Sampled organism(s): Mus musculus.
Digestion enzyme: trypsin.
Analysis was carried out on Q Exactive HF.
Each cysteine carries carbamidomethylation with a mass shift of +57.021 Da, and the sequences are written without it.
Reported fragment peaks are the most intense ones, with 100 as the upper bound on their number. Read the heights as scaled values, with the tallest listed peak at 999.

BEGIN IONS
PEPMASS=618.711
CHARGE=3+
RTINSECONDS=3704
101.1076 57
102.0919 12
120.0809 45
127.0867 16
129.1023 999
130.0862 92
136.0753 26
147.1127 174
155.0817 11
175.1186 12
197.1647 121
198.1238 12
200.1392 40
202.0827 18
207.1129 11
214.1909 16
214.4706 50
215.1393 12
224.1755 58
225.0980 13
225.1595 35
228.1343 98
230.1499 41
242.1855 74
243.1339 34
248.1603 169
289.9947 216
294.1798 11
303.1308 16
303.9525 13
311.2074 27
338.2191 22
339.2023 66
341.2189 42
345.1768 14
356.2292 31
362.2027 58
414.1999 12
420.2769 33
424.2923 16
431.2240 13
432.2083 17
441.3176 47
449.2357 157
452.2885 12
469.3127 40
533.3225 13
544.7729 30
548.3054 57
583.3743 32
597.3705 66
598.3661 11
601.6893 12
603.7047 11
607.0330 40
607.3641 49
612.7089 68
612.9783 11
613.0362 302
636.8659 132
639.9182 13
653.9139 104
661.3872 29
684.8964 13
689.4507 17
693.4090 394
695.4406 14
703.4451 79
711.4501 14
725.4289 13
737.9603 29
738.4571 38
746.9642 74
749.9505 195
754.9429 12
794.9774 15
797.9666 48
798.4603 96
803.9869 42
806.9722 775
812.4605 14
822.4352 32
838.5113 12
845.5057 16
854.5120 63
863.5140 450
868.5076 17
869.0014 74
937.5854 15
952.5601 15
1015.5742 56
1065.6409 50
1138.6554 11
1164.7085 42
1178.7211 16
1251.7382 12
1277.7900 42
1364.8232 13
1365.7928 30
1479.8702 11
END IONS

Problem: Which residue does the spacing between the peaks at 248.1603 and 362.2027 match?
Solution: The gap equals 114.0424 and corresponds to asparagine (N), which has a residue mass of 114.0429.

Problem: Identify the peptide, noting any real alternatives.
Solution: KLNILTRPSGILVSNTK, confident, 99%

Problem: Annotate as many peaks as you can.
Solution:
m/z 129.10: y1-H2O
m/z 806.97: y15++
m/z 863.51: y16++
m/z 693.41: y13++
m/z 613.04: parent-NH3+++
m/z 749.95: y14++
m/z 147.11: y1
m/z 248.16: y2
m/z 449.24: y4
m/z 636.87: y12++
m/z 653.91: b12++
m/z 228.13: LN internal
m/z 798.46: y15-NH3++
m/z 130.09: y1-NH3
m/z 703.45: b13++
m/z 242.19: b2
m/z 746.96: b14++
m/z 612.71: parent-H2O+++
m/z 339.20: b3-NH3
m/z 597.37: b11++
m/z 854.51: b16++
m/z 224.18: b2-H2O
m/z 362.20: y3
m/z 548.31: y5
m/z 101.11: a1
m/z 1015.57: y10
m/z 797.97: y15-H2O++
m/z 441.32: a4
m/z 803.99: b15++
m/z 341.22: LNI internal
m/z 230.15: y2-H2O
m/z 469.31: b4
m/z 200.14: LN-CO internal
m/z 738.46: b14-NH3++
m/z 225.16: b2-NH3
m/z 420.28: b7++
m/z 356.23: b3
m/z 661.39: y6
m/z 737.96: b14-H2O++
m/z 338.22: b3-H2O
m/z 202.08: SN internal
m/z 432.21: y4-NH3
m/z 214.19: a2
m/z 845.51: b16-H2O++
m/z 303.13: SNT internal
m/z 794.98: b15-H2O++
m/z 345.18: y3-NH3
m/z 684.90: y13-NH3++
m/z 431.22: y4-H2O
m/z 215.14: LT internal
m/z 452.29: b4-NH3

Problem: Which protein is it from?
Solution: Zinc finger CCHC domain-containing protein 8 (Zcchc8, Q9CYA6), residues 76 to 92.

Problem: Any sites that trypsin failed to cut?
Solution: 1, C-terminal to K1.

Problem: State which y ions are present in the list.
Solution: y1, y2, y3, y4, y5, y6, y10, y12, y13, y14, y15 and y16.

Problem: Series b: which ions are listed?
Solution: b2, b3, b4, b7, b11, b12, b13, b14, b15 and b16.